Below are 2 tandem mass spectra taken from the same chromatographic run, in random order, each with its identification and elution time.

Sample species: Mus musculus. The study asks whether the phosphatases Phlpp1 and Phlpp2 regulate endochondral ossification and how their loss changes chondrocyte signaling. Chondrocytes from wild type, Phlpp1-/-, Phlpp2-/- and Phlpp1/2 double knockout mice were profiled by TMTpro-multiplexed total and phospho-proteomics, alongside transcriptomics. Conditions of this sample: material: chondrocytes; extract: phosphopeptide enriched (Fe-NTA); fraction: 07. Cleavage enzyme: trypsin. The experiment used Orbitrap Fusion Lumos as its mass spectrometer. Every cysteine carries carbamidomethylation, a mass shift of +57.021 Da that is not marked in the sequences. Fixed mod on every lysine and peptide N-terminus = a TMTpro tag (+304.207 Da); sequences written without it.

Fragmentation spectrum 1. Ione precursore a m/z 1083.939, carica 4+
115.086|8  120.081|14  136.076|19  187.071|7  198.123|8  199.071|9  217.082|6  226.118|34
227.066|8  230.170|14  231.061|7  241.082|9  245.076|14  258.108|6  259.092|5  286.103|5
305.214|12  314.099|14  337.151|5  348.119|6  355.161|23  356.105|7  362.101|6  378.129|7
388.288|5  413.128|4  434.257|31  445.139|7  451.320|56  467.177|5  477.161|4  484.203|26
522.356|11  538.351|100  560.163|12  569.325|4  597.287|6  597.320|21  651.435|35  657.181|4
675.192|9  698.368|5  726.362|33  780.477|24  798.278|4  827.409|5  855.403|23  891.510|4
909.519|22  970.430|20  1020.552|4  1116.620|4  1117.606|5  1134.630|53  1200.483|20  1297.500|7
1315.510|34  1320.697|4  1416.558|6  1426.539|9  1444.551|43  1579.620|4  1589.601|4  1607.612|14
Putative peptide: EYEEDDDDEYDS(ph)EMDDFIEDEGEPQEEISK
Assignment confidence: 0.98
Labelled peaks:
- imm(F), 120.081
- imm(Y), 136.076
- internal EG, 187.071
- internal PQ-CO, 198.123
- internal ED-CO, 217.082
- internal PQ, 226.118
- internal ED-H2O, 227.066
- internal DD, 231.061
- internal EE-H2O, 241.082
- internal ED, 245.076
- internal QE, 258.108
- internal EE, 259.092
- intact tag, 305.214
- internal EPQ-H2O, 337.151
- internal EPQ, 355.161
- internal MDD, 362.101
- internal DDF, 378.129
- b1, 434.257
- y1, 451.320
- internal EPQE, 484.203
- y2, 538.351
- a2, 569.325
- internal PQEEI, 597.287
- b2, 597.320
- y3, 651.435
- a3, 698.368
- b3, 726.362
- y4, 780.477
- a4, 827.409
- b4, 855.403
- y5-H2O, 891.510
- y5, 909.519
- b5, 970.430
- y6-NH3, 1020.552
- y7-H2O, 1116.620
- y7-NH3, 1117.606
- y7, 1134.630
- b7, 1200.483
- b8-H2O, 1297.500
- b8, 1315.510
- y9, 1320.697
- a9, 1416.558
- b9-H2O, 1426.539
- b9, 1444.551
- a10, 1579.620
- b10-H2O, 1589.601
- b10, 1607.612
Recorded at 104.6 min

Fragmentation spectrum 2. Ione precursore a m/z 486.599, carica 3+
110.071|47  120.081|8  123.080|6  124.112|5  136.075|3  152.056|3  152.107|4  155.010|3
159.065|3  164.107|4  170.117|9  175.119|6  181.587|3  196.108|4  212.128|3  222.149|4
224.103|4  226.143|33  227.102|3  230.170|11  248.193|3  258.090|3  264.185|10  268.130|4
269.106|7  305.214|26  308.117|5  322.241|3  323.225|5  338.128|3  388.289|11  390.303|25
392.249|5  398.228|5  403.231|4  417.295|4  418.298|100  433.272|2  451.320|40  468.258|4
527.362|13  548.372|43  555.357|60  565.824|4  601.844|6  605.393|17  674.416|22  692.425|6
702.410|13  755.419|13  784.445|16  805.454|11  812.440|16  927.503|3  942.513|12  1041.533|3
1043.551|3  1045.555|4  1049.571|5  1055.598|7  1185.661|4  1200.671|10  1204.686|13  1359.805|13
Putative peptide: IHMS(ph)GPK
Assignment confidence: 0.99
Labelled peaks:
- imm(H), 110.071
- internal HM, 269.106
- intact tag, 305.214
- a1, 390.303
- y5-H3PO4++, 403.231
- b1, 418.298
- y1, 451.320
- a2, 527.362
- y2, 548.372
- b2, 555.357
- y3, 605.393
- y4-H3PO4, 674.416
- b4-H3PO4, 755.419
- y5-H3PO4, 805.454
- b5-H3PO4, 812.440
- y6-H3PO4, 942.513
Recorded at 63.6 min